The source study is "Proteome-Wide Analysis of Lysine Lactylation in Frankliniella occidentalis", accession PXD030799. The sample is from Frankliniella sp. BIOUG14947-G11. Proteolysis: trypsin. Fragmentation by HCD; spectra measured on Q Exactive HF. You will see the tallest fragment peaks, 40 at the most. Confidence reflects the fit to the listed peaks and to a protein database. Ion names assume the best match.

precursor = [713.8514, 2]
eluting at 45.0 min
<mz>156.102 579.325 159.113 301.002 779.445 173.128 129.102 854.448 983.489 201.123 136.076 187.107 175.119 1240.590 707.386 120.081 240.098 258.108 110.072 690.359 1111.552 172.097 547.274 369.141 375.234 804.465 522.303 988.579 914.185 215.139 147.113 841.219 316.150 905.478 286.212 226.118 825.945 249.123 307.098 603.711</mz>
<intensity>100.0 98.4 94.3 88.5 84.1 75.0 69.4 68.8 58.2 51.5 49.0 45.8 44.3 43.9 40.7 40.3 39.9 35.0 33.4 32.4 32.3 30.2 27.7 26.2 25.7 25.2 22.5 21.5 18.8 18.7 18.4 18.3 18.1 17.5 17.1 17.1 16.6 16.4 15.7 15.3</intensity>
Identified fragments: 579.33 y4, 159.11 a2, 854.45 y6, 983.49 y7, 187.11 b2, 175.12 y1, 1240.59 y9, 707.39 y5, 120.08 imm F, 240.10 int. EQ-H2O, 258.11 int. EQ, 690.36 y5-NH3, 1111.55 y8, 547.27 y8-H2O^2, 375.23 y2, 522.30 y3, 316.15 b3
Possible peptides:
  SVEQEFQGFK[Lactyl]R 90%
Formula: C63H95N17O21 | Source protein: UTP--glucose-1-phosphate uridylyltransferase (LOC113207182, A0A9C6U836) | Residues the ladder does not order: S1-V2